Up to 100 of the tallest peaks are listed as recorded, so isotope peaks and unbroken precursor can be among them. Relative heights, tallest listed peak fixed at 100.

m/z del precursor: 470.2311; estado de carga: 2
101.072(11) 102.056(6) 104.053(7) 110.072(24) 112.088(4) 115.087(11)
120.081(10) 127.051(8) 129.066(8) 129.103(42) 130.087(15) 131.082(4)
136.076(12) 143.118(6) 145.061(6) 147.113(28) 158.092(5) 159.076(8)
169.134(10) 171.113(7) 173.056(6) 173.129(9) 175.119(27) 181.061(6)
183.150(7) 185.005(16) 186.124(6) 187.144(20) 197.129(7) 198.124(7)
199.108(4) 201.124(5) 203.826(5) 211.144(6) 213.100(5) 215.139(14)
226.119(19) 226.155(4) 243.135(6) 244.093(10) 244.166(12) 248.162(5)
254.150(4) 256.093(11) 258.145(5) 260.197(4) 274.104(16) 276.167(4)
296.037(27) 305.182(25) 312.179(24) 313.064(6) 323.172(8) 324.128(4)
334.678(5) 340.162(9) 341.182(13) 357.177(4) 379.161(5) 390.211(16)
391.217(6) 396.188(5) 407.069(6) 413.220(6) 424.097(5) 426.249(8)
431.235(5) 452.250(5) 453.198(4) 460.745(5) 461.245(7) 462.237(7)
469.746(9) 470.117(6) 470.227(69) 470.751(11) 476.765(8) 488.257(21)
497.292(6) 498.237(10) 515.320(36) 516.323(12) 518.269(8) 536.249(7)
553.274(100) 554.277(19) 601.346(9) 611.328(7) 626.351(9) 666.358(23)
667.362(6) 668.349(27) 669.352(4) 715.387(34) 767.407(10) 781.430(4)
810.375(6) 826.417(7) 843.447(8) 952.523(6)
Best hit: GDTIYNTR
Match probability: 99%
Mods: none; Theoretical neutral mass: 938.4458 Da; Explained intensity: 24%; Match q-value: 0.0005; Source protein: Elongation factor G, mitochondrial (GFM1, Q96RP9); Protein positions: 381-388; Organism: Homo sapiens
Annotation:
mz,ion
175.12,y1
276.17,y2
390.21,y3
553.27,y4
666.36,y5
767.41,y6
173.06,b2
274.10,b3
158.09,y1-NH3
536.25,y4-NH3
256.09,b3-H2O
145.06,a2
379.16,int(YNT)
112.09,imm(R-NH3)
136.08,imm(Y)
391.22,y3 iso1
554.28,y4 iso1
667.36,y5 iso1

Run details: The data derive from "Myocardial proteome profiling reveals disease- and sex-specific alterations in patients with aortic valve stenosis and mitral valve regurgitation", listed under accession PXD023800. Species sampled: Homo sapiens. Conditions of this sample: run type: pooled QC; method: Q Exactive HF-X, label-free data-dependent acquisition, unfractionated. The sample was digested using trypsin. Tandem mass spectra were obtained by HCD.